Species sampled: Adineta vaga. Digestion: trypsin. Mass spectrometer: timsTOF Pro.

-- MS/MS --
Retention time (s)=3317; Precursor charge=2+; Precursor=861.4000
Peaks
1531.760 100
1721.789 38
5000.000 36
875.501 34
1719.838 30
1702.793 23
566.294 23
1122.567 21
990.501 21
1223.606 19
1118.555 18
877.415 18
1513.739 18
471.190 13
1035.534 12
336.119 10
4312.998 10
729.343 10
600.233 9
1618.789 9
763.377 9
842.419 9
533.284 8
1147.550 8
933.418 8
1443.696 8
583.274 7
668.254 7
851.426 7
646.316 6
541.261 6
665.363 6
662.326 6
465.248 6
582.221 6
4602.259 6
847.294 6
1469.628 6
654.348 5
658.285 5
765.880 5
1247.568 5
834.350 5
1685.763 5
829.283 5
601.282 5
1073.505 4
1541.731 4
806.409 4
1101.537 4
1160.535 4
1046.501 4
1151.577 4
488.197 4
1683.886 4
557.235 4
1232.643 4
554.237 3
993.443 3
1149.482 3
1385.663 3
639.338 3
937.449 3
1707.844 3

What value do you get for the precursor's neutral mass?
1720.785 Da, where the mass equals 2 times (m/z − 1.00728).

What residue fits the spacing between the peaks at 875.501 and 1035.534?
Here the gap is 160.033, a match for cysteine (C) with carbamidomethylation with its residue mass of 160.031.

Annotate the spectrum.
465.25 y4, 566.29 y5, 665.36 y6, 875.50 y8, 1035.53 y9, 1122.57 y10, 1223.61 y11, 1443.70 y13, 336.12 b3, 600.23 b5, 847.29 b7, 582.22 b5-H2O, 829.28 b7-H2O, 1721.79 parent

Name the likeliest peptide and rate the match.
  YDGYTSC[Carbamidomethyl]PLVTGFNK (0.99)
Likely interfering peptide: TSPDSLQLNTEWTAR (2+, m/z 859.92): 488.20 b5, 533.28 y4, 601.28 b6, 662.33 y5, 729.34 b7, 763.38 y6, 877.42 y7, 990.50 y8, 1118.56 y9